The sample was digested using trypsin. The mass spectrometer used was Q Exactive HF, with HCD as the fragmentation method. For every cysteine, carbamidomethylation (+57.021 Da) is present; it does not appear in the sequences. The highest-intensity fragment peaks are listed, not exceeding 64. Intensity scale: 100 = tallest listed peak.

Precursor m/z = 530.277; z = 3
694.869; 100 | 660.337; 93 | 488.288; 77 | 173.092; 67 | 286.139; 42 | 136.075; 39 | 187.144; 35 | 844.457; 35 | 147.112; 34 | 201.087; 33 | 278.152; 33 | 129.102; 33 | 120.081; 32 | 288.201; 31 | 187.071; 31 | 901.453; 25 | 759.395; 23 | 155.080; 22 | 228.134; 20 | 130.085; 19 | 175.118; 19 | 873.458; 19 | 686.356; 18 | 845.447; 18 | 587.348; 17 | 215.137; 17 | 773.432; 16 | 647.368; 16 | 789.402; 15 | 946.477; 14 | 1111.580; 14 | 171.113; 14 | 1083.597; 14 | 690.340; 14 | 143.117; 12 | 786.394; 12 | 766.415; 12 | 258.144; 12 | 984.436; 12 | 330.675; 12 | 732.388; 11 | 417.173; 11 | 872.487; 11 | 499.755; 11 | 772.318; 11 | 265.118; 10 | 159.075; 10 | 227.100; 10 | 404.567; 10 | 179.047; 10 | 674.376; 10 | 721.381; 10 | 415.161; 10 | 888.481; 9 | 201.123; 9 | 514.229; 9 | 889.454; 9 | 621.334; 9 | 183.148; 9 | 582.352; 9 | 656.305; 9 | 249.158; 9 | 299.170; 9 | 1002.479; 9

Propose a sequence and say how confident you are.
1) AEFRPGQESVPIMK: 99%

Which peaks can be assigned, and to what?
694.869  y12^2
488.288  y4
173.092  a2
147.112  y1
201.087  b2
278.152  y2
129.102  y1-H2O
120.081  immonium F
759.395  y13^2
130.085  y1-NH3
686.356  y12-NH3^2
587.348  y5
786.394  b7
984.436  b9-H2O
621.334  y11^2
1002.479  b9

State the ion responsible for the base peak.
The ion y12^2 gives the peak at m/z 694.869; it corresponds to the last 12 residues (FRPGQESVPIMK), charge 2+.